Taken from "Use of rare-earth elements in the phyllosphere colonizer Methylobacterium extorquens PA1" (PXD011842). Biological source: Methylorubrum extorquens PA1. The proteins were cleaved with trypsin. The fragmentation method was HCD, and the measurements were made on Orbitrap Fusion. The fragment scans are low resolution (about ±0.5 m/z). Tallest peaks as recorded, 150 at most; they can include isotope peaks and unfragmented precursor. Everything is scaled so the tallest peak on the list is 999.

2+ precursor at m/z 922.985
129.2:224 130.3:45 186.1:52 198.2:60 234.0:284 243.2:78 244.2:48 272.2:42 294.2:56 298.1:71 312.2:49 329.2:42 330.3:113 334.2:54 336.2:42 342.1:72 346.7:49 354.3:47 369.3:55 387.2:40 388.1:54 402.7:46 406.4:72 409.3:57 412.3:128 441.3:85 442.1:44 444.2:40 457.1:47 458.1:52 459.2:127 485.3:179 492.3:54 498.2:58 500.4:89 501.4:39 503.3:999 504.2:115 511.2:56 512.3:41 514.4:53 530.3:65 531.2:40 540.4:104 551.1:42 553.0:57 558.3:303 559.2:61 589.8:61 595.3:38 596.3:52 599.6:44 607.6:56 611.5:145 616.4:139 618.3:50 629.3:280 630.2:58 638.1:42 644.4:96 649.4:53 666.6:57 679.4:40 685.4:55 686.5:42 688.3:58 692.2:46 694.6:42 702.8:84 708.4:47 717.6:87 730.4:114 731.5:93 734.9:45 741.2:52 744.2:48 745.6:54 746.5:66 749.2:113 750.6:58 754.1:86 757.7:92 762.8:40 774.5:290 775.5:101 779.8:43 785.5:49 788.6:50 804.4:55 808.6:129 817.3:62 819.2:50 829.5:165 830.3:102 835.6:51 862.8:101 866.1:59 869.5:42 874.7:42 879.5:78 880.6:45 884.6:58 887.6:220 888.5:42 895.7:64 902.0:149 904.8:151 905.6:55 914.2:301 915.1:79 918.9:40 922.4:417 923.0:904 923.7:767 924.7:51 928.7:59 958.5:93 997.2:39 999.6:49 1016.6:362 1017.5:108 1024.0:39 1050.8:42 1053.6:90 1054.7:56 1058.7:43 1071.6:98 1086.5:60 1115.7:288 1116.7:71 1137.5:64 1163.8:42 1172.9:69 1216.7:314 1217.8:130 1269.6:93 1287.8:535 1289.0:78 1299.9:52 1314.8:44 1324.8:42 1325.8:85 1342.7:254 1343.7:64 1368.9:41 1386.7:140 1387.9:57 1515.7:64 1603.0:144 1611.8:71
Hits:
1. GGKSEVATVELGTLPGDSK | 99%
PTMs: none
Chemical formula: C78H133N21O30
Calculated mass: 1843.9527 Da
Matched intensity: 50%
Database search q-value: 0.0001
Observed mass: 1843.955 Da
Stretches of unproven order: G1-K3, P15-G16, S18-K19
Interpreted peaks:
503.3  y5
1287.8  y13
1016.6  y10
1216.7  y12
558.3  b6
914.2  precursor-H2O^2+
774.5  y8
1115.7  y11
234.0  y2
629.3  b7
1342.7  b14
887.6  y9
485.3  y5-H2O
829.5  b9
611.5  b7-H2O
1603.0  y16
1386.7  y14
616.4  y6
1217.8  y12 13C
459.2  b5
504.2  y5 13C
730.4  b8
330.3  b4
749.2  b16^2+
1017.5  y10 13C
540.4  b6-H2O
830.3  b9 13C
775.5  y8 13C
1071.6  b11
644.4  y13^2+
958.5  b10
1269.6  y13-H2O
1053.6  b11-H2O
717.6  y7
441.3  b5-H2O
1325.8  b14-NH3
243.2  b3
1116.7  y11 13C
1611.8  b17
530.3  a6
1343.7  b14 13C
559.2  b6 13C
630.2  b7 13C
1387.9  y14 13C
312.2  b4-H2O
999.6  y10-NH3
1314.8  a14
1324.8  b14-H2O
888.5  y9 13C
869.5  y9-H2O